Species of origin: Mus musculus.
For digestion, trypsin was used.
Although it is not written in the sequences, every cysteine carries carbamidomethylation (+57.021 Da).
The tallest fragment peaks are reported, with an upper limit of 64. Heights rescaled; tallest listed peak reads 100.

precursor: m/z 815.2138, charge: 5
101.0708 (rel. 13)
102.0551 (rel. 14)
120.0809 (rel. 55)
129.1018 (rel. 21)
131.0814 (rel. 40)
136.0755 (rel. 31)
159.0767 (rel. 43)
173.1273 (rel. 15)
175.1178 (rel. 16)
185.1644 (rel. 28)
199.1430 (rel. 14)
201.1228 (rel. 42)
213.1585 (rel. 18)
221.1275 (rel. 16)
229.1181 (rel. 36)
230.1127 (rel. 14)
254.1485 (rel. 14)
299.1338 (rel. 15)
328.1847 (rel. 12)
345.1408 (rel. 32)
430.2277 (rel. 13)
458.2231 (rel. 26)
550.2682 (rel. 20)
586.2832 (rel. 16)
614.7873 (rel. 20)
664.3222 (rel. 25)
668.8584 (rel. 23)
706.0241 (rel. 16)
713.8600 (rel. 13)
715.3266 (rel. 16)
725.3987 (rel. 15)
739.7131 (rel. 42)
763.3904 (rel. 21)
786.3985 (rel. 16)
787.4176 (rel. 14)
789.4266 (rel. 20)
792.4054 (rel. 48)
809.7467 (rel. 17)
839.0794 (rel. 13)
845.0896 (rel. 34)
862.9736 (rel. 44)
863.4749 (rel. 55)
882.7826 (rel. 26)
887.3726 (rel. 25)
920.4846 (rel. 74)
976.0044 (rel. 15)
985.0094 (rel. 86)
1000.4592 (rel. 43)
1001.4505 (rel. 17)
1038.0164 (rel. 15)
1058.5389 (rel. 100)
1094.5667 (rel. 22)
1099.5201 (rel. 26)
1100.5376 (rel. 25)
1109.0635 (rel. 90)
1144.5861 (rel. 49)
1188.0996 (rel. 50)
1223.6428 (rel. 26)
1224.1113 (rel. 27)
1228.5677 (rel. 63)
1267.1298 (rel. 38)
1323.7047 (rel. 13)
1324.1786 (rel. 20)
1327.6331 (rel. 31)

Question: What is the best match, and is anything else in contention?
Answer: SAADIQEGDLVEVVLSASATFEDFQIRPHALTVHSYR (0.99)

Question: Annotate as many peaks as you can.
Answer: 175.1178 -> y1; 668.8584 -> y11^2; 725.3987 -> y12^2; 789.4266 -> y13^2; 862.9736 -> y14^2; 920.4846 -> y15^2; 985.0094 -> y16^2; 1058.5389 -> y17^2; 706.0241 -> y17^3; 1109.0635 -> y18^2; 739.7131 -> y18^3; 1144.5861 -> y19^2; 763.3904 -> y19^3; 1188.0996 -> y20^2; 792.4054 -> y20^3; 1267.1298 -> y22^2; 845.0896 -> y22^3; 882.7826 -> y23^3; 159.0767 -> b2; 230.1127 -> b3; 345.1408 -> b4; 458.2231 -> b5; 586.2832 -> b6; 715.3266 -> b7; 887.3726 -> b9; 1000.4592 -> b10; 1099.5201 -> b11; 1228.5677 -> b12; 1327.6331 -> b13; 976.0044 -> y16-H2O^2; 1100.5376 -> y18-NH3^2; 131.0814 -> a2; 430.2277 -> a5; 173.1273 -> int. LS-CO; 185.1644 -> int. LV-CO; 199.1430 -> int. VV; 201.1228 -> int. LS; 213.1585 -> int. LV; 229.1181 -> int. DI; 328.1847 -> int. DLV; 101.0708 -> imm Q; 102.0551 -> imm E; 120.0809 -> imm F; 136.0755 -> imm Y; 863.4749 -> y14^2 isotope

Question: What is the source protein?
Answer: Serine/threonine-protein kinase D2 (Prkd2, Q8BZ03), residues 111 to 147.